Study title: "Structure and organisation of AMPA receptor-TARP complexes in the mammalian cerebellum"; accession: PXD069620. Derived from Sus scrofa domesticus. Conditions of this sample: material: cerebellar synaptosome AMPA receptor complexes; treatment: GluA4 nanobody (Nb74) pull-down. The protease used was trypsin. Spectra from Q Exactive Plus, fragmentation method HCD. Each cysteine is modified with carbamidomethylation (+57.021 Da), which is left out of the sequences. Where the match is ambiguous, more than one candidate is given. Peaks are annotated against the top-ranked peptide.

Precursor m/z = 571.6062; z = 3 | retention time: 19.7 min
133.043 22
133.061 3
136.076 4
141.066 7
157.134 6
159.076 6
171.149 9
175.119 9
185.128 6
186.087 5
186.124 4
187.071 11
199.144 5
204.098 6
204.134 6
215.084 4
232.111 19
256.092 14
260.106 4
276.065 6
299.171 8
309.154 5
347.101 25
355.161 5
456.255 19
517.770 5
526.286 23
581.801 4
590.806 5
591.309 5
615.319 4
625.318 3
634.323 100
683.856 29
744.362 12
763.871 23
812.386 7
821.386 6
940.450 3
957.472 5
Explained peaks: 175.119 = y1, 456.255 = y4, 526.286 = y9 2+, 590.806 = y10 2+, 634.323 = y11 2+, 683.856 = y12 2+, 763.871 = y13 2+, 821.386 = y14 2+, 187.071 = b2, 347.101 = b3, 517.770 = y9-NH3 2+, 581.801 = y10-H2O 2+, 625.318 = y11-H2O 2+, 812.386 = y14-H2O 2+, 159.076 = a2, 232.111 = internal CV-CO, 260.106 = internal CV, 276.065 = internal DC, 133.043 = C(cam) immonium, 591.309 = y10 2+ isotope
Ranked matches:
  ADCVSEPVNREPPSR	99%
Modifications: only the fixed ones | Monoisotopic mass: 1711.7948 Da | Error: +1.2 ppm | Backbone bonds with an ion: 8 of 14 | Observed mass: 1711.797 Da | Order not shown by the fragments: P7-E11, P12-S14